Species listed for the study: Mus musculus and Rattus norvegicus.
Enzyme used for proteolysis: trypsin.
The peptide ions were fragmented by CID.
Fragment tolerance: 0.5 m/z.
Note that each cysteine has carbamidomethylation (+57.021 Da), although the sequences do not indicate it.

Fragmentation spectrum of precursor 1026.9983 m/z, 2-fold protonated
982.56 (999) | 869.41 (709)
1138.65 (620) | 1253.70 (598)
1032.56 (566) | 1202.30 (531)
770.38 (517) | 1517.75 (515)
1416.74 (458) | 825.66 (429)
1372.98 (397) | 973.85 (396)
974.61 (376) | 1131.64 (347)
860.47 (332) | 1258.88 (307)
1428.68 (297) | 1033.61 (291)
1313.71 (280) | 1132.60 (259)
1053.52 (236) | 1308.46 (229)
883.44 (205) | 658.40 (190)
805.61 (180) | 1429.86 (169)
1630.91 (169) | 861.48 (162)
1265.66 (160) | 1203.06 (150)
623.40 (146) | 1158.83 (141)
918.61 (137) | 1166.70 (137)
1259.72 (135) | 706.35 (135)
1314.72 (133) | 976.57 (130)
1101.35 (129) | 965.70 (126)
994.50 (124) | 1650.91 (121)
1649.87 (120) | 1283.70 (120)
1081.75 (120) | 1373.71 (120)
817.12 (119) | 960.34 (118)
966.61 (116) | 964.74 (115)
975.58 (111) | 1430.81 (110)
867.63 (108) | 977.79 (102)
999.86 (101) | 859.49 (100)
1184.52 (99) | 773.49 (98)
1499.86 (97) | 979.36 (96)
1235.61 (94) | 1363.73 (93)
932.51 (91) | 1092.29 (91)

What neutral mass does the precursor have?
It is 2051.982 Da, since (m/z − 1.00728) × 2 gives that value.

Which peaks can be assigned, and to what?
623.40 -> y5; 770.38 -> y6 +M[+15.9949]; 869.41 -> y7 +V; 982.56 -> y8 +L; 1081.75 -> y9 +V; 1138.65 -> y10 +G; 1253.70 -> y11 +D; 1416.74 -> y12 +Y; 1517.75 -> y13 +T; 1630.91 -> y14 +L; 1184.52 -> b11; 1283.70 -> b12 +V; 1235.61 -> y11-H2O; 1053.52 -> b10-H2O; 1166.70 -> b11-H2O; 1265.66 -> b12-H2O

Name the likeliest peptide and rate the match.
1) YTSALTYDGVLVM[+15.9949]AETFR - 0.99

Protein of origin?
Glutamate receptor 4 (Gria4, Q9Z2W8, Mus musculus), residues 296 to 313; number of other genes with the same peptide: 2.

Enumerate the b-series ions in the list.
b11 and b12.

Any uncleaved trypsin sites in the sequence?
The peptide contains none.

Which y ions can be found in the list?
y5, y6, y7, y8, y9, y10, y11, y12, y13 and y14.